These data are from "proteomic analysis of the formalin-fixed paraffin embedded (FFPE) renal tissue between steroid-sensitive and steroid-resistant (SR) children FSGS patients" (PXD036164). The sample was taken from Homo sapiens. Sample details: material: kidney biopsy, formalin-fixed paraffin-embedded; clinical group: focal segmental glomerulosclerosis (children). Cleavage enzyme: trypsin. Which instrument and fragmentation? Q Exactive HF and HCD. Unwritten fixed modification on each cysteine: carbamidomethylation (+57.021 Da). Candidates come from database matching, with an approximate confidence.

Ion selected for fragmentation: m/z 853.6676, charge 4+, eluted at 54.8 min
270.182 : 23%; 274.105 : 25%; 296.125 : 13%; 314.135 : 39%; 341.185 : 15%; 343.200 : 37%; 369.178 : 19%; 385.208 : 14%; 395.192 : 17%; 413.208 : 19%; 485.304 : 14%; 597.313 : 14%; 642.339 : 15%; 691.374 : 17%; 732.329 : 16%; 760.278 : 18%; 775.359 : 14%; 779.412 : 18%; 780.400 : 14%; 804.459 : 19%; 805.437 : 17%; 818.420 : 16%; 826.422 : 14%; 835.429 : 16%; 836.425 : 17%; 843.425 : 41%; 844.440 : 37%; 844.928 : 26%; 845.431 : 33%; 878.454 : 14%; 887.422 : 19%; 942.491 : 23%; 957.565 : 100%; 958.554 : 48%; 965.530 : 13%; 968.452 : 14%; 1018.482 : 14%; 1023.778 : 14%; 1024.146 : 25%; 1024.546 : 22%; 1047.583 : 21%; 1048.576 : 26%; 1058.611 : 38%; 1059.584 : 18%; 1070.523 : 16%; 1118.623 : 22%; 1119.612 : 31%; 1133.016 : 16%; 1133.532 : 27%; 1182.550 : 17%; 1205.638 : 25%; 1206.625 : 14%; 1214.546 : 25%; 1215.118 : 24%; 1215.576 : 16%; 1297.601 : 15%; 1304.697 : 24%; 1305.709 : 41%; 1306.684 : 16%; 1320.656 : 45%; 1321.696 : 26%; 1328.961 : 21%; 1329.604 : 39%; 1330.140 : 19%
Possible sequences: {"TQIPDTVTQYSELYHDFTTTQVGM[Oxidation]HDIVR": "90%"}
Formula: C149H227N39O51S
Mass error: +9.5 ppm
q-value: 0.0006
Protein's organism: Homo sapiens
Stretches of unproven order: T1-I3, P4-Q9, S11-L13, Y14-T20, G23-R29
Peak assignments: 843.425 [y7]; 942.491 [y8]; 1070.523 [y9]; 968.452 [y16^2]; 1133.016 [y19^2]; 1214.546 [y20^2]; 343.200 [b3]; 779.412 [y7-CH4SO]; 413.208 [y7-H2O^2]